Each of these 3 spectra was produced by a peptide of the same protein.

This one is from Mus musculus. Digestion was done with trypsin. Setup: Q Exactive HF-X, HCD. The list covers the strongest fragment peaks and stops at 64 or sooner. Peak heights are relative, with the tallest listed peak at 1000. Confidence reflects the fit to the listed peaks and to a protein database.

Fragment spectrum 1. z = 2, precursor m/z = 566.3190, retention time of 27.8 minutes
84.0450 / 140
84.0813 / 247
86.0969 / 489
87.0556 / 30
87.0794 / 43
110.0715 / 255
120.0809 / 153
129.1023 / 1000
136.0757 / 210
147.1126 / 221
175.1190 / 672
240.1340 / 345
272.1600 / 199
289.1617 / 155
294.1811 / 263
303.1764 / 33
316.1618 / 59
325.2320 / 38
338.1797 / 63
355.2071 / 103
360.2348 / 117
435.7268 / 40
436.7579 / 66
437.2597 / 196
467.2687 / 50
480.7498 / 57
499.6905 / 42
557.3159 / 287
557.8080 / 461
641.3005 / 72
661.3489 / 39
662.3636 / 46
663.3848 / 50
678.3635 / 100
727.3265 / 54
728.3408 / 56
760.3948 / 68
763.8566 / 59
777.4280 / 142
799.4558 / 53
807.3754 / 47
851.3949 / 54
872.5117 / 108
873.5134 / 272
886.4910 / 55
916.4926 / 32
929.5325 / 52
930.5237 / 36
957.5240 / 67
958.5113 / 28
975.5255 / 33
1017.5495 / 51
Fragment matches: imm L/I 86.0969, y1 175.1190, y3-NH3 316.1618, b3-NH3 338.1797, b3 355.2071, y8++ 467.2687, precursor-H2O++ 557.3159, precursor-NH3++ 557.8080, y6 678.3635, y7-NH3 760.3948, y7 777.4280, b7 799.4558, b8 886.4910, y8-NH3 916.4926, a9 929.5325, b9 957.5240, y9-NH3 1017.5495
Rank 1: PTRVLTMSAR, near certain

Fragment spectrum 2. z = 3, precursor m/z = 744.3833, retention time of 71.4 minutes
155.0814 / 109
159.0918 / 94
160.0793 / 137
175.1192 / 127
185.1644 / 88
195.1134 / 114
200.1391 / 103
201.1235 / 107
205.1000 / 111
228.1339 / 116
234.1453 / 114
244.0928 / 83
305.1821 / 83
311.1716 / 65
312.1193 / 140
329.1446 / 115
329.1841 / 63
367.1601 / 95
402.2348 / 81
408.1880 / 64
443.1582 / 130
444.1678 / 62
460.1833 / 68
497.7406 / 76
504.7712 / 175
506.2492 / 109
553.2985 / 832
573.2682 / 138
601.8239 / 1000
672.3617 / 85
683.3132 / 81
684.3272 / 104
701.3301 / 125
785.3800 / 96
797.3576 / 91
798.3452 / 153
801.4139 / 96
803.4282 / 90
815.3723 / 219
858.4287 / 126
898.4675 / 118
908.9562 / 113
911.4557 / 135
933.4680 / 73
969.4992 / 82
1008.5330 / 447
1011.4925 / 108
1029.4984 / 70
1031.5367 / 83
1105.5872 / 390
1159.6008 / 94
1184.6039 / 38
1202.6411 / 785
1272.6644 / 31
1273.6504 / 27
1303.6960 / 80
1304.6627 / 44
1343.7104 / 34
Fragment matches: int PP 195.1134, int NL-CO 200.1391, y4-NH3++ 201.1235, int NL 228.1339, y2 234.1453, y3 305.1821, int NLT-H2O 311.1716, b3-NH3 312.1193, b3 329.1446, int NLT 329.1841, b4-NH3 443.1582, b4 460.1833, y10++ 504.7712, y11++ 553.2985, b5 573.2682, y12++ 601.8239, b6-H2O 683.3132, b6 701.3301, b7-H2O 797.3576, b7-NH3 798.3452, b7 815.3723, y10 1008.5330, b9-H2O 1011.4925, b9 1029.4984, y11 1105.5872, y12 1202.6411, y13 1303.6960
Rank 1: QAEMLQNLTPPPSYAATIASK, near certain

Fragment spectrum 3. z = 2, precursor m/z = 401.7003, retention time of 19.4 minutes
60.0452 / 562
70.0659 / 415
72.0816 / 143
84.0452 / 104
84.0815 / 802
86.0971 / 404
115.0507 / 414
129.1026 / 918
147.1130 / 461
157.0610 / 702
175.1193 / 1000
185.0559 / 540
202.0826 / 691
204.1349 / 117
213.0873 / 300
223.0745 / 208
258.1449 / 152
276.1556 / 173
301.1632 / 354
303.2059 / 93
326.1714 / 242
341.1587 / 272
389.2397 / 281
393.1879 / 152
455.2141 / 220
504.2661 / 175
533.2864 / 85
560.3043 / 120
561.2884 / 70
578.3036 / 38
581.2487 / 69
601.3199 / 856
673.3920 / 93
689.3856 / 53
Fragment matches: a1 60.0452, imm P 70.0659, imm E-H2O 84.0452, imm K-NH3 84.0815, imm L/I 86.0971, y1-H2O 129.1026, y1 147.1130, b2-NH3 185.0559, b2 202.0826, int PD 213.0873, y2-H2O 258.1449, y2 276.1556, y5++ 301.1632, int PDL 326.1714, y3 389.2397, precursor-NH3++ 393.1879, int PDLE 455.2141, y4 504.2661, y5 601.3199
Rank 1: SNPDLEK, near certain

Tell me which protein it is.
Krueppel-like factor 5 (Klf5, Q9Z0Z7).

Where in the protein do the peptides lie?
PTRVLTMSAR (2-11), QAEMLQNLTPPPSYAATIASK (304-324), SNPDLEK (352-358).

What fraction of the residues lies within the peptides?
They account for 38 of the protein's 446 residues (9%).